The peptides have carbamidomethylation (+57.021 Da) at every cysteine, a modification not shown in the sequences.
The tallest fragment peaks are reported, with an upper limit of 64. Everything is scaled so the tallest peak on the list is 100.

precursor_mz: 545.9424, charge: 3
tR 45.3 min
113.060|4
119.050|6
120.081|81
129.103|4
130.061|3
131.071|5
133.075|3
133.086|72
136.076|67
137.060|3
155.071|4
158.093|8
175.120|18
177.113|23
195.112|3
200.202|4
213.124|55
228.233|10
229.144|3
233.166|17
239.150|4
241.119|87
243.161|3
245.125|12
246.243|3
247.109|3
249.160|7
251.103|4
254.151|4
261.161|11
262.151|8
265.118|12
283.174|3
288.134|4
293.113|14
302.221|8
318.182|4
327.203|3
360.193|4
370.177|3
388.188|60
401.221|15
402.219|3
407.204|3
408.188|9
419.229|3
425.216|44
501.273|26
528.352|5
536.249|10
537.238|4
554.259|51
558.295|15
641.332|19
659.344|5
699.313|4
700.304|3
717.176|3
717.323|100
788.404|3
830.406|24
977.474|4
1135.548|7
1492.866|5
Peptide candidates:
1) (+26)-DVFLGTFLYEYSR 0.90
Modifications: an acetaldehyde adduct on the N-terminus
Monoisotopic mass: 1634.7981 Da
Precursor error: +4.5 ppm
Neutral mass: 1634.805 Da
Fragment matches:
120.08 immonium F
136.08 immonium Y
158.09 y1-NH3
175.12 y1
213.12 a2
233.17 internal-FL-CO
241.12 b2
245.13 y2-NH3
251.10 internal-YS
261.16 internal-FL
262.15 y2
265.12 internal-YE-CO
293.11 internal-YE
318.18 internal-FLG
360.19 a3
370.18 b3-H2O
388.19 b3
407.20 y3-H2O
408.19 y3-NH3
419.23 internal-FLGT
425.22 y3
501.27 b4
536.25 y4-H2O
537.24 y4-NH3
554.26 y4
558.30 b5
641.33 b6-H2O
659.34 b6
699.31 y5-H2O
717.32 y5
788.40 b7-H2O
830.41 y6
977.47 y7
1135.55 y9

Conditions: The sample was sourced from Ursus arctos arctos. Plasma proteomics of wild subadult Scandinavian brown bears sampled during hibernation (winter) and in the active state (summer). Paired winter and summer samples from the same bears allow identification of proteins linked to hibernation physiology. Sample conditions: material: blood plasma (EDTA); extract: 50K MWCO filter permeate. Cleaved with trypsin. These are HCD spectra acquired on Q Exactive HF.